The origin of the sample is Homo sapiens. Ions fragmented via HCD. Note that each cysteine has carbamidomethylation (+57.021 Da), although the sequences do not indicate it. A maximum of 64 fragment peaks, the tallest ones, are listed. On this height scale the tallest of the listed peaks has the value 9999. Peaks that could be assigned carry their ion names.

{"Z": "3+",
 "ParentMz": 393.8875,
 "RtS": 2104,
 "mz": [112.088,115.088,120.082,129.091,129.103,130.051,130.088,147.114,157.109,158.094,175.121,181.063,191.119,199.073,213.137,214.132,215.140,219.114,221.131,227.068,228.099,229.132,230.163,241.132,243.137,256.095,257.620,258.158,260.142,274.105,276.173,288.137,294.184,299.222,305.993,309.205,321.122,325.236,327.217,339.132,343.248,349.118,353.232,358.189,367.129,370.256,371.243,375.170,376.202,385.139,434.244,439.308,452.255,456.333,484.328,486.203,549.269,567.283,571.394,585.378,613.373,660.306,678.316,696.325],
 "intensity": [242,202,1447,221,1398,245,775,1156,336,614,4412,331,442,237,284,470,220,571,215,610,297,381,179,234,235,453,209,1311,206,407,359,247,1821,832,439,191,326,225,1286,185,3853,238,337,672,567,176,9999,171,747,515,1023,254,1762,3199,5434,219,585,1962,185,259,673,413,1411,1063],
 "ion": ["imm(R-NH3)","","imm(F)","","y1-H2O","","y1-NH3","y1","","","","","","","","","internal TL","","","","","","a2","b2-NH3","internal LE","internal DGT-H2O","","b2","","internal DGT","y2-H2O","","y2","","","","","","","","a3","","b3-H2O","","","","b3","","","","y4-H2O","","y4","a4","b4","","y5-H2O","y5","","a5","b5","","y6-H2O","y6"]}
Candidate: RTLLEDGTFK
Assignment confidence: 99%
Molecular formula: C52H86N14O17
Error: +9.4 ppm
Protein: NmrA-like family domain-containing protein 1 (NMRAL1, Q9HBL8)
Residues: 22-31
Species: Homo sapiens